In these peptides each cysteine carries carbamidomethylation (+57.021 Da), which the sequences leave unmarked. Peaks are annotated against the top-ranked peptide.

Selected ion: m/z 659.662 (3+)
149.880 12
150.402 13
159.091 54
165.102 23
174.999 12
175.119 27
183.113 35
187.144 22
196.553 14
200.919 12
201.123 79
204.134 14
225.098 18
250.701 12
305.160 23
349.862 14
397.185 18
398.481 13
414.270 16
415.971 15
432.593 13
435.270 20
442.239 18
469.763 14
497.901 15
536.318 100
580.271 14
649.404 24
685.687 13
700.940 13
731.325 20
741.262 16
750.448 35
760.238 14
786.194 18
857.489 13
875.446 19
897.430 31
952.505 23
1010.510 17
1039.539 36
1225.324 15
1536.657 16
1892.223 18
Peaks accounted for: 175.119 -> y1 +R | 435.270 -> y3 +LF | 536.318 -> y4 +T | 649.404 -> y5 +I | 750.448 -> y6 +T | 952.505 -> y8 +SD | 1039.539 -> y9 +S | 305.160 -> y2-NH3 | 397.185 -> b3-H2O | 201.123 -> a2 | 225.098 -> internal HS | 159.091 -> imm(W)
Leading candidate: EVWADHSISSDTITLFR, 90%
Mods: none; Calculated monoisotopic mass: 1975.9640 Da; Intensity explained: 47%; Backbone bonds with an ion: 7 of 16; Protein match: Endoplasmic reticulum resident protein 27 (erp27, A0A671YHN1); Protein positions: 77-93

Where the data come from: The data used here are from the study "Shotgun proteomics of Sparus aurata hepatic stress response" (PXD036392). Biological source: Sparus aurata. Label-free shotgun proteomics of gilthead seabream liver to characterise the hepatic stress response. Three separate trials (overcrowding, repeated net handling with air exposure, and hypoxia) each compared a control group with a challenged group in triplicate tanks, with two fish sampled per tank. The sample: material: liver; trial: overcrowding; time: 54 days. Protease: trypsin. Instrument used: Q Exactive.